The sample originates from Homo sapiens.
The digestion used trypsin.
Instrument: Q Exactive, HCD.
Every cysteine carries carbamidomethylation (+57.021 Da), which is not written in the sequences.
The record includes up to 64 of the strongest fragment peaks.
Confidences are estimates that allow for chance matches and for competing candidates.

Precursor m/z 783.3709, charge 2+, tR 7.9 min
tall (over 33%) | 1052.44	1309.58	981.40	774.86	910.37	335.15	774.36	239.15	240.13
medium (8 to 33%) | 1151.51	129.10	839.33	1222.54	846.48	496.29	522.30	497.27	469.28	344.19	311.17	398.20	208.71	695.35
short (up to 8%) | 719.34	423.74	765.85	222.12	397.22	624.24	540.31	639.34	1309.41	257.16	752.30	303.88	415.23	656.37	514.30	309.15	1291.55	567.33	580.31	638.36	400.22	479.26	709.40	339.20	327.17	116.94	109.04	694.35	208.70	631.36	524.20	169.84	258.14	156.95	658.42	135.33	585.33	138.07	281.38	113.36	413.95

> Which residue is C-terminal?
The residue is arginine (R).

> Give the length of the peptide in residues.
The peptide has 15 residues.

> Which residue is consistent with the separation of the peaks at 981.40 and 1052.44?
The two peaks differ by 71.04; this matches alanine (A), residue mass 71.04.

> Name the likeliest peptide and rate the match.
QKSAVAAASQSSDCR
Chance of being right: 99%
Also possible: none

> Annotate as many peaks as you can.
- b2-H2O, 239.15
- b2-NH3, 240.13
- b2, 257.16
- internal SAV, 258.14
- b3-NH3, 327.17
- y2, 335.15
- b3, 344.19
- b4-H2O, 397.22
- b4-NH3, 398.20
- b4, 415.23
- b5-H2O, 496.29
- b5-NH3, 497.27
- b5, 514.30
- b6-H2O, 567.33
- b6, 585.33
- y5, 624.24
- b7-H2O, 638.36
- b7-NH3, 639.34
- b7, 656.37
- b8-H2O, 709.40
- y14^2, 719.34
- y6, 752.30
- precursor-H2O^2, 774.36
- precursor-NH3^2, 774.86
- y7, 839.33
- y8, 910.37
- y9, 981.40
- y10, 1052.44
- y11, 1151.51
- y12, 1222.54
- y13, 1309.58

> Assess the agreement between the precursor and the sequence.
From the calculated m/z, 783.3705, an error of +0.6 ppm follows.

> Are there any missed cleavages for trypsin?
Missed sites: 1, after K2.

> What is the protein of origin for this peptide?
Isoform 10 of Sorbin and SH3 domain-containing protein 2 (SORBS2, O94875-10), residues 149 to 163.

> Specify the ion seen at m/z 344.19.
m/z 344.19 is due to b3, that is, the first 3 residues (QKS), charge 1+.